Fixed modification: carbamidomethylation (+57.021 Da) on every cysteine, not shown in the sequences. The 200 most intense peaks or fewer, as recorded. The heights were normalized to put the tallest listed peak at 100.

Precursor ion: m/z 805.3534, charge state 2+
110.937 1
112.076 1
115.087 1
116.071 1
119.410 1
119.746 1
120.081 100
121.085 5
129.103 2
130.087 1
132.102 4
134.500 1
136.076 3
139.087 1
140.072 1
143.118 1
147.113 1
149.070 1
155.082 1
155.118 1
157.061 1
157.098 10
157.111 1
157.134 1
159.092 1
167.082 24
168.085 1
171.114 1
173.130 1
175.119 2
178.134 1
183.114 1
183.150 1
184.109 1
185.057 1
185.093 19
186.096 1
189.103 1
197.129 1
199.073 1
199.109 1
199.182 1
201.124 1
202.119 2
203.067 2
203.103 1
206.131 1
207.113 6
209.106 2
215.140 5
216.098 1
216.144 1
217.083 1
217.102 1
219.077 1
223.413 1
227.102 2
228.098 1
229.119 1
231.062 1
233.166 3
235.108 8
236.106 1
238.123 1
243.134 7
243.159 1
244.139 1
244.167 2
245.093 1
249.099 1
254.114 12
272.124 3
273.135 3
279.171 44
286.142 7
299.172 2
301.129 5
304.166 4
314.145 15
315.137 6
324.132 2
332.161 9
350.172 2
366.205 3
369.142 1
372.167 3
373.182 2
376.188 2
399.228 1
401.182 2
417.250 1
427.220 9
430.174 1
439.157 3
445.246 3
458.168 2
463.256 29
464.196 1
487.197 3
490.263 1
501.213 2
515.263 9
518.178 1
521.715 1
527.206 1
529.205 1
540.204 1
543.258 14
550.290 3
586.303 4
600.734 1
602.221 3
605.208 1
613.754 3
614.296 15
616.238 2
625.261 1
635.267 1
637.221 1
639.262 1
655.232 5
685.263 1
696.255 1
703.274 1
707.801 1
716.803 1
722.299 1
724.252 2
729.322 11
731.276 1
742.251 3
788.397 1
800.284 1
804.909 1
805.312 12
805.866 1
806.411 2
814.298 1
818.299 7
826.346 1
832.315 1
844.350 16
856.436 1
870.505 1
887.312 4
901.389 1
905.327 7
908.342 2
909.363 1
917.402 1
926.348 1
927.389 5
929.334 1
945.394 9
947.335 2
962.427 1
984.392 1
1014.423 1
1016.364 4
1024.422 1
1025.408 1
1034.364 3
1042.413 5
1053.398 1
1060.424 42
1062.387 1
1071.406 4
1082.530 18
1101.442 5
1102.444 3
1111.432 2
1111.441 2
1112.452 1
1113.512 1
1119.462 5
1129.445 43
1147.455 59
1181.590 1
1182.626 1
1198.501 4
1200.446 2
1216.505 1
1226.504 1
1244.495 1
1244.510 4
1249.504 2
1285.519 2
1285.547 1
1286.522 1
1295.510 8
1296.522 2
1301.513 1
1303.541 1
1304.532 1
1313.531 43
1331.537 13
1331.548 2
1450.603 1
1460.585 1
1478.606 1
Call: IEYHADDTDSPSFL (prob. 0.99)
Modified residues: none; Mass error: -1.3 ppm; Intensity explained: 72%; Taxon: Sordaria macrospora; Peptide ends: one end was not made by the enzyme; Order not fixed by the main ion series: I1-E2, Y3-H4
Interpreted peaks:
y1	132.102
y2	279.171
y3	366.205
y4	463.256
y5	550.290
b2	243.134
b4	543.258
b5	614.296
b6	729.322
b7	844.350
b8	945.394
b9	1060.424
b10	1147.455
b11	1244.510
b12	1331.537
b13	1478.606
y4-H2O	445.246
b7-H2O	826.346
b8-H2O	927.389
b8-H2O++	464.196
b9-H2O	1042.413
b9-H2O++	521.715
b10-H2O	1129.445
b11-H2O	1226.504
b11-H2O++	613.754
b12-H2O	1313.531
a2	215.140
a4	515.263
a5	586.303
a8	917.402
a10	1119.462
a12	1303.541
int SP-CO	157.098
int SP-H2O	167.082
int DS-H2O	185.057
int SP	185.093
int DT-H2O	199.073
int DS	203.067
int SF-CO	207.113
int HA	209.106
int DT	217.083
int DD	231.062
int SF	235.108
int SPS-H2O	254.114
int SPS	272.124
int YH-CO	273.135
int YH	301.129
int HAD	324.132
int PSF	332.161
int YHA	372.167
int EYH	430.174
int HADD	439.157
int YHAD	487.197
int EYHA	501.213
Imm-F	120.081
Imm-Y	136.076
Imm-F isotope	121.085
int SP-H2O isotope	168.085
int SP isotope	186.096
a2 isotope	216.144
b2 isotope	244.139

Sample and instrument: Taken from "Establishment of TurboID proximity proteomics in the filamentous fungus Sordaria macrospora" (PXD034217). The sample is from Sordaria macrospora. enzyme=trypsin. Tandem mass spectra were obtained on Q Exactive HF. Note that fragments of known charge are reported as if singly charged.